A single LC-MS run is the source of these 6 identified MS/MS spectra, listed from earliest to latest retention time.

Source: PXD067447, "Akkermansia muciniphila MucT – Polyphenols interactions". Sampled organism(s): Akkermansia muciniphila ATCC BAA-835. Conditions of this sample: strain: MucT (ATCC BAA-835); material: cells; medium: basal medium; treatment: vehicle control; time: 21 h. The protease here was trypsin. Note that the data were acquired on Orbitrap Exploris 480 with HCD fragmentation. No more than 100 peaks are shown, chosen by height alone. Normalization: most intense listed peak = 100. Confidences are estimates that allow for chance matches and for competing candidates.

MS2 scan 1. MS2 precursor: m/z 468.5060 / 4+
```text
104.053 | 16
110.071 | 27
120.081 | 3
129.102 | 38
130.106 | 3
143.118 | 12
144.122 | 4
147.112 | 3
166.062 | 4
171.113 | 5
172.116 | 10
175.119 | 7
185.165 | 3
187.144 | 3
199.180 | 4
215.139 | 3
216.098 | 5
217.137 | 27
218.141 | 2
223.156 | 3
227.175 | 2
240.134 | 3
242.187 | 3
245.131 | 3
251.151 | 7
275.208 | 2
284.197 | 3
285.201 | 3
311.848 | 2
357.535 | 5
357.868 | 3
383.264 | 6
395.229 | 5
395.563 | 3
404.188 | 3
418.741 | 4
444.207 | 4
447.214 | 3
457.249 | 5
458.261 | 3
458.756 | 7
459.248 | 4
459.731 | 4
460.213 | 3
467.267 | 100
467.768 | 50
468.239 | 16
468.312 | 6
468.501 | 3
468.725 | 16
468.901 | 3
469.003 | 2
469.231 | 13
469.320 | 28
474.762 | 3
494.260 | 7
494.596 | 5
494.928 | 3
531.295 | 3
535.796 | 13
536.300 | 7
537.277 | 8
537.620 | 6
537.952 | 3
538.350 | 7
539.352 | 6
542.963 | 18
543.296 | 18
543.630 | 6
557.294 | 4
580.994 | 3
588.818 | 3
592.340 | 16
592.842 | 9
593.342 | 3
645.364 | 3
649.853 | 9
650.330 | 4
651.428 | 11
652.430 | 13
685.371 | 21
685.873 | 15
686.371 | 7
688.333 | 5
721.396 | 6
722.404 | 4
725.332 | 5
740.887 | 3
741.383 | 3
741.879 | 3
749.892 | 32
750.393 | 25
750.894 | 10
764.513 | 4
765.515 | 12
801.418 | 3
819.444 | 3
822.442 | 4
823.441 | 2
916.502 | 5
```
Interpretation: MLKEADLHPSLRAYAR (confidence 0.99)
Molecular formula: C82H135N25O23S | Explained intensity: 43% | Bonds covered: 9 of 15 | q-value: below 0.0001 | Observed mass: 1869.995 Da | Residues whose order the peaks leave open: M1-L2, S10-A15
What each peak is:
  104.05 imm. M
  110.07 imm. H
  175.12 y1
  217.14 a2
  218.14 a2 M+1
  223.16 internal LH-CO
  242.19 internal LK
  245.13 b2
  251.15 internal LH
  311.85 y8^3
  357.54 y9^3
  357.87 y9^3 M+1
  395.23 y10^3
  395.56 y10^3 M+1
  418.74 y7^2
  444.21 internal KEAD
  457.25 y12^3
  458.26 y8-H2O^2
  458.76 y8-NH3^2
  468.50 p^4
  535.80 y9^2
  536.30 y9^2 M+1
  542.96 y14^3
  543.30 y14^3 M+1
  543.63 y14^3 M+2
  592.34 y10^2
  592.84 y10^2 M+1
  593.34 y10^2 M+2
  649.85 y11^2
  685.37 y12^2
  685.87 y12^2 M+1
  686.37 y12^2 M+2
  688.33 b6
  740.89 y13-H2O^2
  741.38 y13-NH3^2
  741.88 y13-NH3^2 M+1
  749.89 y13^2
  750.39 y13^2 M+1
  750.89 y13^2 M+2
  801.42 b7
  819.44 y7-NH3
  916.50 y8-NH3

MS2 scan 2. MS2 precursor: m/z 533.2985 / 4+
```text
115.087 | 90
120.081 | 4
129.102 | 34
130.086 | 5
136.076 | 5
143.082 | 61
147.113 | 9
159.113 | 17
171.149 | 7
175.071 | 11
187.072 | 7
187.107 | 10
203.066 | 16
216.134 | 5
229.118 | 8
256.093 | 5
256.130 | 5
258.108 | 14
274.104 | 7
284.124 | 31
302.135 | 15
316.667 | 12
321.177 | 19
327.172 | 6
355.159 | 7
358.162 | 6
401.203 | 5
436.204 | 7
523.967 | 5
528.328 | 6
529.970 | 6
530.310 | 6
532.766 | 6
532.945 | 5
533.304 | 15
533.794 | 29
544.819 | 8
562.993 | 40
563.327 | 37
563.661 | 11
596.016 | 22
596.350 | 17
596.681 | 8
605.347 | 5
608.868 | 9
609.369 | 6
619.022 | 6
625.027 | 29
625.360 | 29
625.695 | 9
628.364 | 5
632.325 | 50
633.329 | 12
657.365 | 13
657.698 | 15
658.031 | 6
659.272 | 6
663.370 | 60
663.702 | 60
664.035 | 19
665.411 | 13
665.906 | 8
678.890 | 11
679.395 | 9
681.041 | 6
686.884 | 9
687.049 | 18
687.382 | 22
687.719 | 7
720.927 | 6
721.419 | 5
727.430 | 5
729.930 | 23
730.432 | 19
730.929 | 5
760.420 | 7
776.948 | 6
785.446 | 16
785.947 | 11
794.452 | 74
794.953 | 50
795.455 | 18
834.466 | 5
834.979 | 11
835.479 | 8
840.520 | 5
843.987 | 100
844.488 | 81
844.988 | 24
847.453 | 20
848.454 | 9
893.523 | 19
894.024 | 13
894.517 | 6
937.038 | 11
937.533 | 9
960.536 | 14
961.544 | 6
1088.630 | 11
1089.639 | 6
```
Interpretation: AADSVVEELKKISKPVDSSK (confidence 0.99)
Molecular formula: C92H160N24O33 | Explained intensity: 87% | Bonds covered: 17 of 19 | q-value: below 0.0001 | Observed mass: 2129.165 Da | Residues whose order the peaks leave open: P15-V16
What each peak is:
  115.09 a2
  129.10 y1-H2O
  130.09 y1-NH3
  143.08 b2
  147.11 y1
  159.11 internal SV-CO
  175.07 internal SS
  187.07 internal AD
  187.11 internal SV
  203.07 internal DS
  216.13 y2-H2O
  229.12 internal VE
  256.09 internal ADS-H2O
  258.11 b3
  274.10 internal ADS
  284.12 internal DSV-H2O
  302.14 internal DSV
  316.67 y6^2
  321.18 y3
  358.16 internal VEE
  401.20 internal DSVV
  436.20 y4
  529.97 y14^3
  544.82 y10^2
  562.99 y15^3
  563.33 y15^3 M+1
  563.66 y15^3 M+2
  596.02 y16^3
  596.35 y16^3 M+1
  596.68 y16^3 M+2
  608.87 y11^2
  609.37 y11^2 M+1
  625.03 y17^3
  625.36 y17^3 M+1
  625.70 y17^3 M+2
  632.33 y6
  633.33 y6 M+1
  663.37 y18^3
  663.70 y18^3 M+1
  664.04 y18^3 M+2
  665.41 y12^2
  665.91 y12^2 M+1
  687.05 y19^3
  687.38 y19^3 M+1
  687.72 y19^3 M+2
  720.93 y13-H2O^2
  721.42 y13-NH3^2
  729.93 y13^2
  730.43 y13^2 M+1
  730.93 y13^2 M+2
  760.42 y7
  785.45 y14-H2O^2
  785.95 y14-H2O^2 M+1
  794.45 y14^2
  794.95 y14^2 M+1
  795.46 y14^2 M+2
  834.98 y15-H2O^2
  835.48 y15-H2O^2 M+1
  843.99 y15^2
  844.49 y15^2 M+1
  844.99 y15^2 M+2
  847.45 y8
  848.45 y8 M+1
  893.52 y16^2
  894.02 y16^2 M+1
  937.04 y17^2
  937.53 y17^2 M+1
  960.54 y9
  961.54 y9 M+1
  1088.63 y10
  1089.64 y10 M+1

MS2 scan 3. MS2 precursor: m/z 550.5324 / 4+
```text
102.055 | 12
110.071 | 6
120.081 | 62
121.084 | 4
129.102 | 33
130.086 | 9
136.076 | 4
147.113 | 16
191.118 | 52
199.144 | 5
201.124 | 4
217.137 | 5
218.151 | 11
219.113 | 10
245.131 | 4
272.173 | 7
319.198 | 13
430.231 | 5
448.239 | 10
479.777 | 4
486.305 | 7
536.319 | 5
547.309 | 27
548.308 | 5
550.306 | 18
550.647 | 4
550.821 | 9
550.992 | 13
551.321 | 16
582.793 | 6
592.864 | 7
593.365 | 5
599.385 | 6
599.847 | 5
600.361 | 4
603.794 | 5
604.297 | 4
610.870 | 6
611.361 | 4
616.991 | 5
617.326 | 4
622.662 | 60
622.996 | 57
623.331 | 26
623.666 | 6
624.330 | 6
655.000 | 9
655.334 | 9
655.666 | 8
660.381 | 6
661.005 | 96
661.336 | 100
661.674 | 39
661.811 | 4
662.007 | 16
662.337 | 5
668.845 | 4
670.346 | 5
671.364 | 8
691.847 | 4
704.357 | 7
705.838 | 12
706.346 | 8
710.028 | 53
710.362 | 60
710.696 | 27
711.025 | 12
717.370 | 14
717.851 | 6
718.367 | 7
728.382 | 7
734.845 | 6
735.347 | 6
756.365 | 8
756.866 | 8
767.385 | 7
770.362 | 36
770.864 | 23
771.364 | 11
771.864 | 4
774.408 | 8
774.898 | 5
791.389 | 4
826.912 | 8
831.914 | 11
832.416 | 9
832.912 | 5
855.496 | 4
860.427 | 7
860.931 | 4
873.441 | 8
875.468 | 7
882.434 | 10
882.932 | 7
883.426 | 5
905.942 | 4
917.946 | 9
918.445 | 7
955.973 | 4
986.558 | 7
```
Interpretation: AFDYRAIDRSSQEIVETAK (confidence 0.99)
Molecular formula: C95H151N27O33 | Explained intensity: 68% | Bonds covered: 10 of 18 | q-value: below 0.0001 | Observed mass: 2198.100 Da | Residues whose order the peaks leave open: Y4-Q12
What each peak is:
  102.06 imm. E
  120.08 imm. F
  121.08 imm. F M+1
  129.10 y1-H2O
  130.09 y1-NH3
  136.08 imm. Y
  147.11 y1
  191.12 a2
  201.12 y2-NH3
  218.15 y2
  219.11 b2
  319.20 y3
  430.23 y4-H2O
  448.24 y4
  547.31 y5
  548.31 y5 M+1
  622.66 y16^3
  623.00 y16^3 M+1
  623.33 y16^3 M+2
  623.67 y16^3 M+3
  661.01 y17^3
  661.34 y17^3 M+1
  661.67 y17^3 M+2
  662.01 y17^3 M+3
  705.84 b12^2
  706.35 b12^2 M+1
  710.03 y18^3
  710.36 y18^3 M+1
  710.70 y18^3 M+2
  711.03 y18^3 M+3
  770.36 b13^2
  770.86 b13^2 M+1
  771.36 b13^2 M+2
  771.86 b13^2 M+3
  826.91 b14^2

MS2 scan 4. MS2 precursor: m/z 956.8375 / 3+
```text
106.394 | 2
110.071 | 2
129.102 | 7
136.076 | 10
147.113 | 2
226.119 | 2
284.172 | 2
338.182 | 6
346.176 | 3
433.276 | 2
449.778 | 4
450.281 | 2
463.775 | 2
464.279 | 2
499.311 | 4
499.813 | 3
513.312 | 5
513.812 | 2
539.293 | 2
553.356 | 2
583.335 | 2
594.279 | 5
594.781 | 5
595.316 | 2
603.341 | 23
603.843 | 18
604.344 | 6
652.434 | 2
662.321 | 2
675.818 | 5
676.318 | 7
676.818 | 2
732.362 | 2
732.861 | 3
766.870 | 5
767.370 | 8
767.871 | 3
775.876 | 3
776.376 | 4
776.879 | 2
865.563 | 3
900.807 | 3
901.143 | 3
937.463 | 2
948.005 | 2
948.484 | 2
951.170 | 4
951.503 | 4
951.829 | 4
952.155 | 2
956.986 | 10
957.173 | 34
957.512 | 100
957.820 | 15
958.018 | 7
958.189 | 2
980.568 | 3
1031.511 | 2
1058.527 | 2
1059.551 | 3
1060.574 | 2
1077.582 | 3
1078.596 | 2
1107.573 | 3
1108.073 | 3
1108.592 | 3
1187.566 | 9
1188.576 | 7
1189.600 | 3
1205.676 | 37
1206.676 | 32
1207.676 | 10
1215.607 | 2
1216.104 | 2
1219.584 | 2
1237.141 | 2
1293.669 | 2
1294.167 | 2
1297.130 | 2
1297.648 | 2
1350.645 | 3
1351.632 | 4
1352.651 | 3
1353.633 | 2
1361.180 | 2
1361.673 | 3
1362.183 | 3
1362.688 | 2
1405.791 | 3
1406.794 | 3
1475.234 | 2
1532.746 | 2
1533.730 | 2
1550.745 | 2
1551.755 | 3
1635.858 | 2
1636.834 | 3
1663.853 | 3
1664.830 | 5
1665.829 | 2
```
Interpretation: GVGVNRPGCFAEYLSIPQDNVVRIHK (confidence 0.99)
Molecular formula: C127H202N38O36S | Explained intensity: 46% | Bonds covered: 13 of 25 | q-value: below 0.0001 | Observed mass: 2867.491 Da | Residues whose order the peaks leave open: G1-R6, P7-A11, P17-Q18, N20-V21, R23-I24
What each peak is:
  110.07 imm. H
  129.10 a2
  136.08 imm. Y
  147.11 y1
  226.12 internal PQ
  284.17 y2
  433.28 y7^2
  553.36 y4
  583.34 b6
  594.28 b12^2
  594.78 b12^2 M+1
  603.34 y10^2
  603.84 y10^2 M+1
  604.34 y10^2 M+2
  652.43 y5
  675.82 b13^2
  676.32 b13^2 M+1
  676.82 b13^2 M+2
  732.36 b14^2
  732.86 b14^2 M+1
  766.87 b15-H2O^2
  767.37 b15-NH3^2
  767.87 b15-NH3^2 M+1
  775.88 b15^2
  776.38 b15^2 M+1
  776.88 b15^2 M+2
  951.17 p-NH3^3
  951.50 p-NH3^3 M+1
  980.57 y8
  1058.53 b11
  1187.57 b12
  1188.58 b12 M+1
  1205.68 y10
  1206.68 y10 M+1
  1207.68 y10 M+2
  1350.65 b13
  1405.79 y12
  1406.79 y12 M+1
  1532.75 b15-H2O
  1533.73 b15-NH3
  1550.75 b15
  1551.76 b15 M+1
  1663.85 b16

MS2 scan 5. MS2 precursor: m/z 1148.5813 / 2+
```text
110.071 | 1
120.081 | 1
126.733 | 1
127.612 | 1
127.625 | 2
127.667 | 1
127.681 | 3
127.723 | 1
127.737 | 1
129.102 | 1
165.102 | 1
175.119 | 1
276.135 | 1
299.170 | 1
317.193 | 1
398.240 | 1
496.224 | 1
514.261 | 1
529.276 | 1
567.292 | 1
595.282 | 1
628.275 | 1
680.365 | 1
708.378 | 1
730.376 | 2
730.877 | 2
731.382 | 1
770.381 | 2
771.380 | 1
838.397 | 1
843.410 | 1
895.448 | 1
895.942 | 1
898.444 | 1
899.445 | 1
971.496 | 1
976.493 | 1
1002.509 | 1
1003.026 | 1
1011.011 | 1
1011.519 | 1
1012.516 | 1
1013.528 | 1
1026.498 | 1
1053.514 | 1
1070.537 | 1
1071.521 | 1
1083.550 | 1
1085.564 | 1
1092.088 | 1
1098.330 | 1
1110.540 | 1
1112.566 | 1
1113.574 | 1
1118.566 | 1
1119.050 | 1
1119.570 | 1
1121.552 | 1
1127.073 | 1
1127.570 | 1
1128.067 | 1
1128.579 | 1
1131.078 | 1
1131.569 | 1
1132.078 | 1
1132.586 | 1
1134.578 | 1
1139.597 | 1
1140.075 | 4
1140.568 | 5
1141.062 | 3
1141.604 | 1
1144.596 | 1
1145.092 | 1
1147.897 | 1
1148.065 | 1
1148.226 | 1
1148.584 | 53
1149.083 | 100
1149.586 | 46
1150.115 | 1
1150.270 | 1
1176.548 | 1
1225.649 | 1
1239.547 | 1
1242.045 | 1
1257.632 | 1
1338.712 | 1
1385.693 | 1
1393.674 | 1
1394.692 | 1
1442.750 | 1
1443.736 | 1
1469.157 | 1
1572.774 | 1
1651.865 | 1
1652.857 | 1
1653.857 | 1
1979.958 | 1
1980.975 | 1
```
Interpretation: ALNASGMPTDILTLQPGSPQER (confidence 0.98)
Molecular formula: C97H162N28O34S | Explained intensity: 88% | Bonds covered: 12 of 21 | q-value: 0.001 | Observed mass: 2295.148 Da | Residues whose order the peaks leave open: A1-N3, A4-G6, P8-T9, P16-S18, P19-E21
What each peak is:
  175.12 y1
  299.17 b3
  514.26 b6
  529.28 y4
  628.28 b7-NH3
  770.38 y7
  771.38 y7 M+1
  843.41 b9
  898.44 y8
  899.45 y8 M+1
  1011.52 y9
  1012.52 y9 M+1
  1013.53 y9 M+2
  1053.51 b11-H2O
  1071.52 b11
  1112.57 y10
  1113.57 y10 M+1
  1139.60 p-H2O^2
  1140.08 p-NH3^2
  1140.57 p-NH3^2 M+1
  1141.06 p-NH3^2 M+2
  1148.58 p^2
  1149.08 p^2 M+1
  1149.59 p^2 M+2
  1225.65 y11
  1338.71 y12
  1651.87 y15
  1652.86 y15 M+1
  1653.86 y15 M+2
  1979.96 y19-H2O
  1980.98 y19-H2O M+1

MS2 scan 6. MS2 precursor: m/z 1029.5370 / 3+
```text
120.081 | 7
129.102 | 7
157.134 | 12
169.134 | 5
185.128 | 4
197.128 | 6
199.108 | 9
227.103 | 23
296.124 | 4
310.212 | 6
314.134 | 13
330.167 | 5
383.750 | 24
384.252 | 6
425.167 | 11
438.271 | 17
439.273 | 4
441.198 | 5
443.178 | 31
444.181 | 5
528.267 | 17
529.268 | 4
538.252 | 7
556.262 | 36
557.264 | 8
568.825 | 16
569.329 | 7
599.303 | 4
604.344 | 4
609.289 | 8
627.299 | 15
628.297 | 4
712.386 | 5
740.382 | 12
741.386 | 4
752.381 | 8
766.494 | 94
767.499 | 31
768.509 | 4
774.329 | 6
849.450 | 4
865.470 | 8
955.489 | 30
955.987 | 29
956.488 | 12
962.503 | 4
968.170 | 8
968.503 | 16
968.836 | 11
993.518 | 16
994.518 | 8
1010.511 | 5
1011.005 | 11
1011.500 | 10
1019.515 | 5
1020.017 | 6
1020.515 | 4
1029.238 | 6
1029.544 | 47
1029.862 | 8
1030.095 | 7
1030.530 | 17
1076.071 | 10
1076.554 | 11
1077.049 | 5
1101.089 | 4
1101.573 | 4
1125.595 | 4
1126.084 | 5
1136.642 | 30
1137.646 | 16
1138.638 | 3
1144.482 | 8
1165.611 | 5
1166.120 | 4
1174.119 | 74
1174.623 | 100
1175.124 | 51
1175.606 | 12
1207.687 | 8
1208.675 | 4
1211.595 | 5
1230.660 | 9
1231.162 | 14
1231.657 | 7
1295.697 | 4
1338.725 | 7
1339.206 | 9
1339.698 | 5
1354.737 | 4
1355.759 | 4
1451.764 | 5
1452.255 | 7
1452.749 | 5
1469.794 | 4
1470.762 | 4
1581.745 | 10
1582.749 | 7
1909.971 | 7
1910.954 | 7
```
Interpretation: ALPESELPVLQPDLDDFAPTGDPRGPLVK (confidence 0.99)
Molecular formula: C139H220N34O45 | Explained intensity: 81% | Bonds covered: 14 of 28 | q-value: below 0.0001 | Observed mass: 3085.589 Da | Residues whose order the peaks leave open: A1-L2, P3-E6, P12-D13, L14-D15, P19-D22, P23-V28
What each peak is:
  120.08 imm. F
  129.10 y1-H2O
  157.13 a2
  169.13 internal PV-CO
  185.13 b2
  197.13 internal PV
  199.11 internal PT
  227.10 internal PE
  296.12 internal PES-H2O
  310.21 internal LPV
  314.13 internal PES
  330.17 internal SEL
  383.75 y7^2
  384.25 y7^2 M+1
  438.27 internal PVLQ
  439.27 internal PVLQ M+1
  441.20 internal PDLD
  443.18 internal PESE
  444.18 internal PESE M+1
  556.26 internal PESEL
  557.26 internal PESEL M+1
  568.83 y11^2
  569.33 y11^2 M+1
  599.30 a6
  604.34 y12^2
  609.29 b6-H2O
  627.30 b6
  628.30 b6 M+1
  712.39 a7
  740.38 b7
  741.39 b7 M+1
  766.49 y7
  767.50 y7 M+1
  768.51 y7 M+2
  849.45 y16^2
  955.49 y18^2
  955.99 y18^2 M+1
  956.49 y18^2 M+2
  968.17 y27^3
  968.50 y27^3 M+1
  968.84 y27^3 M+2
  1010.51 y19-H2O^2
  1011.01 y19-NH3^2
  1011.50 y19-NH3^2 M+1
  1019.52 y19^2
  1020.02 y19^2 M+1
  1020.52 y19^2 M+2
  1029.54 p^3
  1076.07 y20^2
  1125.60 y21^2
  1136.64 y11
  1137.65 y11 M+1
  1165.61 y22-NH3^2
  1166.12 y22-NH3^2 M+1
  1174.12 y22^2
  1174.62 y22^2 M+1
  1175.12 y22^2 M+2
  1207.69 y12
  1230.66 y23^2
  1231.16 y23^2 M+1
  1231.66 y23^2 M+2
  1354.74 y13
  1451.76 y27^2
  1452.26 y27^2 M+1
  1452.75 y27^2 M+2
  1469.79 y14
  1470.76 b28^2
  1909.97 y18